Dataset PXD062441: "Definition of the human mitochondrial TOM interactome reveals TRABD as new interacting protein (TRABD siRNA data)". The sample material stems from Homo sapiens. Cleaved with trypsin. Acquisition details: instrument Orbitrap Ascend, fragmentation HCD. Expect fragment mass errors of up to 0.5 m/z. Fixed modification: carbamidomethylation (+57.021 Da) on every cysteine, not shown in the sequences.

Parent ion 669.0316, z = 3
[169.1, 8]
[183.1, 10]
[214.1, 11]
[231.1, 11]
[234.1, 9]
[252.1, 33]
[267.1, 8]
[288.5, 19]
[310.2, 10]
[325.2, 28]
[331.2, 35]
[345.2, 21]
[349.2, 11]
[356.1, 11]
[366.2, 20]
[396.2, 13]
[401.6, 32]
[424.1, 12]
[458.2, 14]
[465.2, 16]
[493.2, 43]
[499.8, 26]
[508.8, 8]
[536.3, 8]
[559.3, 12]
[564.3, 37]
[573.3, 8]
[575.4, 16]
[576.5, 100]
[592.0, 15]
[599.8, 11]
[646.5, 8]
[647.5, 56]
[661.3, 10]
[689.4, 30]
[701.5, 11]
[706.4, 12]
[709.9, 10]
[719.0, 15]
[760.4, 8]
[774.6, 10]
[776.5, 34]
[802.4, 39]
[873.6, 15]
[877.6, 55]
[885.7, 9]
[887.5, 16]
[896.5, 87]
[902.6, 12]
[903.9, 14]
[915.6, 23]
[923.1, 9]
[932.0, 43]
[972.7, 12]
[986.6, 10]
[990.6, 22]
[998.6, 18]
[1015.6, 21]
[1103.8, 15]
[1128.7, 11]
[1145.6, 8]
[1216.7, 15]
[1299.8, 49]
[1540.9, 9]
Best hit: NLTEEMAGLDEIIAK[Label:13C(6)15N(2)]LTK[Label:13C(6)15N(2)], probability 70%
Measured neutral mass: 2004.073 Da
Fragment ions:
576.5,y(5)
689.4,y(6)
345.2,y(6)^2
802.4,y(7)
401.6,y(7)^2
1216.7,y(11)
709.9,y(13)^2
774.6,y(14)^2
458.2,b(4)
706.4,b(13)-H2O^2
559.3,y(5)-NH3 or a(5)